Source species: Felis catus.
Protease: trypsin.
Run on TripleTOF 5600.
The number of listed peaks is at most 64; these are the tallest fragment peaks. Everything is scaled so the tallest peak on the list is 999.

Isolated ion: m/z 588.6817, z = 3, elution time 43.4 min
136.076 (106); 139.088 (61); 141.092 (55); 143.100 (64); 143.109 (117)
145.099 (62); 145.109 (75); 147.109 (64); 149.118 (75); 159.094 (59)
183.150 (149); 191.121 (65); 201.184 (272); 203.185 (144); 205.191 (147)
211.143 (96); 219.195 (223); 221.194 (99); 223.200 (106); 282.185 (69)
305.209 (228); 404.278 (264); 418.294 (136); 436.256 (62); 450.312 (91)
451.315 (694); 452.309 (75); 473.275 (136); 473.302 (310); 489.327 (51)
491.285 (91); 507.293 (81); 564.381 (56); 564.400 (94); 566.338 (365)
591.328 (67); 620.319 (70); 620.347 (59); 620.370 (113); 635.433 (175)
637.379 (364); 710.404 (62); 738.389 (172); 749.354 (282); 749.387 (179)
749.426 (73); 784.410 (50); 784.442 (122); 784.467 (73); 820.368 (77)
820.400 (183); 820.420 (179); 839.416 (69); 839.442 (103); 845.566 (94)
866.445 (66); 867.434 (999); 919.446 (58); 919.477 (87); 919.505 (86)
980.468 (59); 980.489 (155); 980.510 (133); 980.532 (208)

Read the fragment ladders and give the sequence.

Precursor at m/z 588.6817 and 3+, hence neutral mass 1763.023 Da.

y ladder, read from the C-terminal end, beginning with water plus a proton (19.018):
y1 451.315: +432.297 = K(+304.21)
y2 564.400: +113.085 = L/I
y3 635.433: +71.033 = A
y5 845.566: +210.133 = a gap (could be L/I + P, in either order)
Remaining mass between the last y ion and MH+: 918.46 = a stretch of undetermined residues

Series: b; read from: N-terminus; start: a proton (1.007):
b1 491.285: +490.278 = W with the terminal +304.21
b2 620.347: +129.062 = E
b3 749.387: +129.040 = E
b4 820.420: +71.033 = A
b5 919.477: +99.057 = V

So far the sequence reads [+304.2054]-WEEAV[gap 210.133]ALK[+304.2054], with masses in place of the unread parts. L = Leu or Ile.

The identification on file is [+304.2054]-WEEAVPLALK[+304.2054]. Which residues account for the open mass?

- PL: calculated 210.137, observed 210.133
Its calculated mass is 1763.044 Da, and the precursor gives 1763.023.

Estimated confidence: 0.99
Fragment assignments:
* 159.09 = immonium W
* 305.21 = intact tag
* 451.32 = y1
* 491.29 = b1
* 564.40 = y2
* 620.35 = b2
* 635.43 = y3
* 637.38 = y9(2+)
* 749.39 = b3
* 820.42 = b4
* 845.57 = y5
* 919.48 = b5